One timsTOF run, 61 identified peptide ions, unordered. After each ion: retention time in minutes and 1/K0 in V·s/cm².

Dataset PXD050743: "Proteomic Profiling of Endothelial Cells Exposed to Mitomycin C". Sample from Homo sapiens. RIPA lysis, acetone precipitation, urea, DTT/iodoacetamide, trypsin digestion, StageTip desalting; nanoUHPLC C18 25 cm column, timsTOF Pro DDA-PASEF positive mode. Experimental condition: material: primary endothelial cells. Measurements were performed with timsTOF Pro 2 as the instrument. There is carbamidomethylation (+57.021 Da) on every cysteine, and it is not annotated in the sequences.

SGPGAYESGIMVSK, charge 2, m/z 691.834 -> 1/K0 0.963, RT 21.7 min
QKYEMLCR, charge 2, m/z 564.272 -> 1/K0 0.872, RT 12.3 min
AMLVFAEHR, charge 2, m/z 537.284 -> 1/K0 0.884, RT 24.7 min
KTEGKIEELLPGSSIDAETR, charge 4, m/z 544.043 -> 1/K0 0.871, RT 30.3 min
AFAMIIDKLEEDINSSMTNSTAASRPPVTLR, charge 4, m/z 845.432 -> 1/K0 1.060, RT 60.3 min
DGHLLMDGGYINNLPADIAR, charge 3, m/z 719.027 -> 1/K0 0.893, RT 49.9 min
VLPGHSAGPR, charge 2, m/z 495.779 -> 1/K0 0.843, RT 7.3 min
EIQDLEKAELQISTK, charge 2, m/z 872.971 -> 1/K0 1.127, RT 31.9 min
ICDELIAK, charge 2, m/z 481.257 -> 1/K0 0.824, RT 19.2 min
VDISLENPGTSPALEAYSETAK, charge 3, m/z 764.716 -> 1/K0 0.994, RT 43.2 min
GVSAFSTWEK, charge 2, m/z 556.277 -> 1/K0 0.844, RT 27.8 min
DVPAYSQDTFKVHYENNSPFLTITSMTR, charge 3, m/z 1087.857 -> 1/K0 1.119, RT 51.7 min
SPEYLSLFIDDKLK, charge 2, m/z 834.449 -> 1/K0 1.133, RT 52.1 min
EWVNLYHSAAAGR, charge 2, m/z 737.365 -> 1/K0 1.035, RT 25.6 min
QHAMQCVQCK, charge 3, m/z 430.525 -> 1/K0 0.727, RT 6.6 min
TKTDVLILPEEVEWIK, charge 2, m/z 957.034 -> 1/K0 1.158, RT 54.8 min
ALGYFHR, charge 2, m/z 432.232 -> 1/K0 0.787, RT 15.0 min
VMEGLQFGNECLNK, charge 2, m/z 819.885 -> 1/K0 1.041, RT 34.0 min
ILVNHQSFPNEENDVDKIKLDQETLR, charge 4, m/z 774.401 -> 1/K0 0.985, RT 33.3 min
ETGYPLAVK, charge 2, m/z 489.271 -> 1/K0 0.836, RT 20.2 min
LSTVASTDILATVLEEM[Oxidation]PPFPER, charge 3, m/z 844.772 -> 1/K0 1.027, RT 61.3 min
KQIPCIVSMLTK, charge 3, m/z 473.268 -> 1/K0 0.747, RT 40.9 min
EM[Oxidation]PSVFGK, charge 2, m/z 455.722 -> 1/K0 0.829, RT 16.0 min
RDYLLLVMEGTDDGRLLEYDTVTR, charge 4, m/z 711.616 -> 1/K0 0.929, RT 55.7 min
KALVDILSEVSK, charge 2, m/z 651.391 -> 1/K0 0.964, RT 43.2 min
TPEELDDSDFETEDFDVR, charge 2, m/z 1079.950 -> 1/K0 1.156, RT 39.0 min
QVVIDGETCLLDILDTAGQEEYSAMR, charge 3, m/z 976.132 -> 1/K0 1.125, RT 61.8 min
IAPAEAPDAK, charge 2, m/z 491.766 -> 1/K0 0.818, RT 9.7 min
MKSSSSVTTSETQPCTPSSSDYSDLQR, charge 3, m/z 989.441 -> 1/K0 1.044, RT 17.8 min
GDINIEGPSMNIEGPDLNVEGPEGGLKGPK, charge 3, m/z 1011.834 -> 1/K0 1.023, RT 46.6 min
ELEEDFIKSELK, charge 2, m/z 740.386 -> 1/K0 1.037, RT 33.9 min
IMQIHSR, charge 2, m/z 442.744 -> 1/K0 0.807, RT 8.9 min
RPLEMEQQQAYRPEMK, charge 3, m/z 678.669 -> 1/K0 0.912, RT 16.5 min
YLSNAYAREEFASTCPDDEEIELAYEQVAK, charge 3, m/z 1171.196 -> 1/K0 1.090, RT 49.2 min
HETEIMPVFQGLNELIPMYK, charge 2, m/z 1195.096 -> 1/K0 1.279, RT 61.5 min
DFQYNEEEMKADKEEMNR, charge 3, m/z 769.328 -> 1/K0 0.973, RT 17.8 min
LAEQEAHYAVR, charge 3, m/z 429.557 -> 1/K0 0.773, RT 10.9 min
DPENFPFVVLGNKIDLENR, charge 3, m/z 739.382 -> 1/K0 0.897, RT 56.8 min
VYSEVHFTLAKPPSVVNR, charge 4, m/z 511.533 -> 1/K0 0.883, RT 33.3 min
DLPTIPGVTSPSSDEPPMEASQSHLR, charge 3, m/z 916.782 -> 1/K0 0.964, RT 43.7 min
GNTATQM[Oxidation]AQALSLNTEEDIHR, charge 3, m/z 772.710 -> 1/K0 0.993, RT 25.7 min
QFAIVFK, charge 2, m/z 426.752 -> 1/K0 0.766, RT 38.1 min
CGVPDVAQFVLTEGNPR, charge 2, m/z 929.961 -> 1/K0 1.115, RT 52.5 min
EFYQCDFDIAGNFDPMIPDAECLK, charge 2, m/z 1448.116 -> 1/K0 1.345, RT 59.6 min
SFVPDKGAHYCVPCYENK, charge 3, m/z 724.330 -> 1/K0 0.907, RT 22.5 min
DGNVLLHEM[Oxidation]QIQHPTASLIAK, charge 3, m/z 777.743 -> 1/K0 0.959, RT 32.7 min
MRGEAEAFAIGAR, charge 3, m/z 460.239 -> 1/K0 0.769, RT 21.3 min
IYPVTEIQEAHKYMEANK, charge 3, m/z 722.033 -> 1/K0 0.942, RT 33.2 min
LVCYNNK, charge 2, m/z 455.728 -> 1/K0 0.786, RT 8.5 min
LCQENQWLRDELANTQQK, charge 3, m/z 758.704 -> 1/K0 0.963, RT 32.2 min
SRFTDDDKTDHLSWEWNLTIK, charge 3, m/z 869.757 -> 1/K0 0.966, RT 44.2 min
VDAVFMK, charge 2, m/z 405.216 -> 1/K0 0.734, RT 21.8 min
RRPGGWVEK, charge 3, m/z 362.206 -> 1/K0 0.685, RT 7.3 min
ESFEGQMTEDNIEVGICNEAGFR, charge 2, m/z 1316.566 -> 1/K0 1.300, RT 45.6 min
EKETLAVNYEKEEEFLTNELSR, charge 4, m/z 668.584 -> 1/K0 0.913, RT 46.8 min
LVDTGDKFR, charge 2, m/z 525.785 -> 1/K0 0.892, RT 11.4 min
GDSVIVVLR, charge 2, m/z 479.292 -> 1/K0 0.833, RT 32.4 min
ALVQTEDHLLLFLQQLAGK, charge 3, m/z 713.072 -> 1/K0 0.946, RT 61.9 min
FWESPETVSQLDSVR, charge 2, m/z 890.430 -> 1/K0 1.079, RT 40.5 min
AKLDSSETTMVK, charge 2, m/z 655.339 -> 1/K0 0.953, RT 11.4 min
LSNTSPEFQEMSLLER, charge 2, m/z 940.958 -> 1/K0 1.110, RT 45.2 min